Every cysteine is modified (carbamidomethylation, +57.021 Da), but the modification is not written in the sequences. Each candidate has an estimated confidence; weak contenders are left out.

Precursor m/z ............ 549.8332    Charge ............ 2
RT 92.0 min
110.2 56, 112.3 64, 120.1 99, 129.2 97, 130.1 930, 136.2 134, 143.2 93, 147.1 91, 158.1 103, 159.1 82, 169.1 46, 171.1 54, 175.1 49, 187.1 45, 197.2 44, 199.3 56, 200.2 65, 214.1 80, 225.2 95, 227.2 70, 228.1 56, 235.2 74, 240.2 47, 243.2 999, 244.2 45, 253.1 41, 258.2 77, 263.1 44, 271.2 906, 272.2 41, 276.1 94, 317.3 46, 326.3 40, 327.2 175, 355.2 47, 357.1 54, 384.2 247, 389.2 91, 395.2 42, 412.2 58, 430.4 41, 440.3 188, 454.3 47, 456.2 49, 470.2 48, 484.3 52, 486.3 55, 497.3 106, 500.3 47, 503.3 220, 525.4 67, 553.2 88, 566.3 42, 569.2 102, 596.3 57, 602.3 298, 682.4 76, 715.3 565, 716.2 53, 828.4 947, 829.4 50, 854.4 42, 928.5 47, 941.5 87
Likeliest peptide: (+26)-MLILVNIEK (80%)
Precursor neutral mass: 1097.652 Da
Ion assignments:
| m/z | ion |
|---|---|
| 130.1 | a1+ |
| 147.1 | y1+ |
| 158.1 | b1+ |
| 243.2 | a2+ |
| 253.1 | b2-H2O+ |
| 258.2 | y2-H2O+ |
| 271.2 | b2+ |
| 276.1 | y2+ |
| 384.2 | b3+ |
| 389.2 | y3+ |
| 486.3 | y4-NH3+ |
| 497.3 | b4+ |
| 503.3 | y4+ |
| 596.3 | b5+ |
| 602.3 | y5+ |
| 682.4 | a6+ |
| 715.3 | y6+ |
| 716.2 | y6+ isotope |
| 828.4 | y7+ |
| 829.4 | y7+ isotope |
| 941.5 | y8+ |

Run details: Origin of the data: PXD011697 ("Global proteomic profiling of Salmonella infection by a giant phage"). The sample comes from Salmonella phage SPN3US. The peptides result from digestion with trypsin. MS used: Orbitrap Fusion Lumos. Expect fragment mass errors of up to 0.5 m/z.